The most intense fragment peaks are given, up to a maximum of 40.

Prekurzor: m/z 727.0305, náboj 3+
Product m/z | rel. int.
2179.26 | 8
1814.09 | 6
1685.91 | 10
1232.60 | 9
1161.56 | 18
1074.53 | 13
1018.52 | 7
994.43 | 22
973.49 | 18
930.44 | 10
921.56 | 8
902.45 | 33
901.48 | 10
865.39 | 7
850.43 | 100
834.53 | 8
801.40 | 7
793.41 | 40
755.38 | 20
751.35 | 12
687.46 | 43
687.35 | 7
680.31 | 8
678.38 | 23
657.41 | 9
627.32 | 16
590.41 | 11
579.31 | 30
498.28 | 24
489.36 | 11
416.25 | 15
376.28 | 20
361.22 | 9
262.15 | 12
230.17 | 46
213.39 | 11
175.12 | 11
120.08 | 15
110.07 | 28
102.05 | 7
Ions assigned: 175.12 y1; 262.15 y2; 361.22 y3; 498.28 y4; 627.32 y5; 755.38 y6; 902.45 y7; 973.49 y8; 1074.53 y9; 1161.56 y10; 1232.60 y11; 751.35 y14^2; 416.25 b1; 579.31 b2; 678.38 b3; 793.41 b4; 850.43 b5; 1018.52 b7; 102.05 E immonium; 110.07 H immonium; 120.08 F immonium; 230.17 cleaved tag
Hits:
1) (tmt)-WYVDGPASTAFQEHVSR: high
Elemental formula: C96[13C]4H144N25[15N]O29
Precursor error: -0.0 ppm
Explained intensity: 70%
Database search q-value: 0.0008
Organism: Homo sapiens
Observed mass: 2178.070 Da
Residues whose order the peaks leave open: none

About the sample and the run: Biological source: Homo sapiens. The sample: material: esophageal biopsy; multiplexed: Barrett's esophagus, paired adjacent normal and non-Barrett's control biopsies. Enzyme used for proteolysis: trypsin. Source instrument: Q Exactive HF-X. The peak lists were processed by MaxQuant, which moves fragments of known charge to their 1+ m/z.